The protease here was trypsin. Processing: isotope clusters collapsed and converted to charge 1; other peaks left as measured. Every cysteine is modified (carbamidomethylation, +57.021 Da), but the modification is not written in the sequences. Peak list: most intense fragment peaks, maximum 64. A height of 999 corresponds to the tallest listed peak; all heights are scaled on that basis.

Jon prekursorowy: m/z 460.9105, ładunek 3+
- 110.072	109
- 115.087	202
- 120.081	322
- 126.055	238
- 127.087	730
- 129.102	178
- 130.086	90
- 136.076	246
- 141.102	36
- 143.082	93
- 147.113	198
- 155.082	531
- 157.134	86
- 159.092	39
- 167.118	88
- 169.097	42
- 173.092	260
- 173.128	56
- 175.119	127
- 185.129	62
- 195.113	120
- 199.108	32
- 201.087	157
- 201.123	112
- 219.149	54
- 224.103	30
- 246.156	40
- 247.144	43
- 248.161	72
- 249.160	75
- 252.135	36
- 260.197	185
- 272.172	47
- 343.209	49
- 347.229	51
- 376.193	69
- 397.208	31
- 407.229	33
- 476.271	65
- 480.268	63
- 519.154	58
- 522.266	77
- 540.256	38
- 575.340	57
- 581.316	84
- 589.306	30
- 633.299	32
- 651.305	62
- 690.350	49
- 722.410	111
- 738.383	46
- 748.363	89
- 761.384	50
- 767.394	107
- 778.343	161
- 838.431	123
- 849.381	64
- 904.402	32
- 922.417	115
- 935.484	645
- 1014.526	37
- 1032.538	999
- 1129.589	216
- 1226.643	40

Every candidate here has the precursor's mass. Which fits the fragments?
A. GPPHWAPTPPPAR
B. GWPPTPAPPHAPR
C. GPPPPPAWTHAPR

The answer is C, GPPPPPAWTHAPR. Ion types: b and y; matched: 7 for A, 4 for B and 13 for C.

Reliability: 0.99
Assigned peaks: 175.119 is y1+ +R | 272.172 is y2+ +P | 343.209 is y3+ +A | 480.268 is y4+ +H | 581.316 is y5+ +T | 767.394 is y6+ +W | 838.431 is y7+ +A | 935.484 is y8+ +P | 1032.538 is y9+ +P | 1129.589 is y10+ +P | 1226.643 is y11+ +P | 155.082 is b2+ +GP | 252.135 is b3+ +P | 1014.526 is y9-H2O+ | 127.087 is a2+ | 141.102 is internal-PA-CO | 167.118 is internal-PP-CO | 169.097 is internal-PA | 195.113 is internal-PP | 110.072 is imm H | 159.092 is imm W